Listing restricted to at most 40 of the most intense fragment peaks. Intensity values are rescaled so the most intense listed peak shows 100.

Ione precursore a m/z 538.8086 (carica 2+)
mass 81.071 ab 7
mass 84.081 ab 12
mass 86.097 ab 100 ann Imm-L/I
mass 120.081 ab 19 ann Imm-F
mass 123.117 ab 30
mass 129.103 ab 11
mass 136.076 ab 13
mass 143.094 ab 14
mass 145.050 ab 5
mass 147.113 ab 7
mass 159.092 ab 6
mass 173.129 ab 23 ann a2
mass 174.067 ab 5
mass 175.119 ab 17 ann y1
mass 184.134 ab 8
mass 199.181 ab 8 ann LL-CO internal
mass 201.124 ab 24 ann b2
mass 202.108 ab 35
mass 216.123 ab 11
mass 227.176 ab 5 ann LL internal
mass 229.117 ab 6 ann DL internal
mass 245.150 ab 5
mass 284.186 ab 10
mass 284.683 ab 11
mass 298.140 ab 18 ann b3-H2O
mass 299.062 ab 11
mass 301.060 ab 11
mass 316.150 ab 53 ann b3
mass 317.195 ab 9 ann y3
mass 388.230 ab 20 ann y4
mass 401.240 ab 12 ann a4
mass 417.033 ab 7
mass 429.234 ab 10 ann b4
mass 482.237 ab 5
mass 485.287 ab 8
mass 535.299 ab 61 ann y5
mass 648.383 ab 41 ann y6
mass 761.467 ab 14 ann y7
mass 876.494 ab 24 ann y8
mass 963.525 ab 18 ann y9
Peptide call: LSDLLFAAAR
Posterior probability: 0.99
Calculated mass: 1075.6026 Da
Precursor mass error: +0.0 ppm
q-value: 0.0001

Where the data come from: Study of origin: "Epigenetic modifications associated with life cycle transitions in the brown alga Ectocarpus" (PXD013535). The biological source of the sample is Ectocarpus siliculosus. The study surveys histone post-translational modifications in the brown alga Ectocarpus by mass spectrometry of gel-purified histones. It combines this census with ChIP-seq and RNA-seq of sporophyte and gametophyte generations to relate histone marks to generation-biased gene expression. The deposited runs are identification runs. The sample: strain: Ec32; material: histones from isolated nuclei; extract: acid-extracted histones, SDS-PAGE gel band, protease digest. Digestion enzyme: trypsin. Fragment spectra were generated by HCD and measured on Q Exactive HF-X.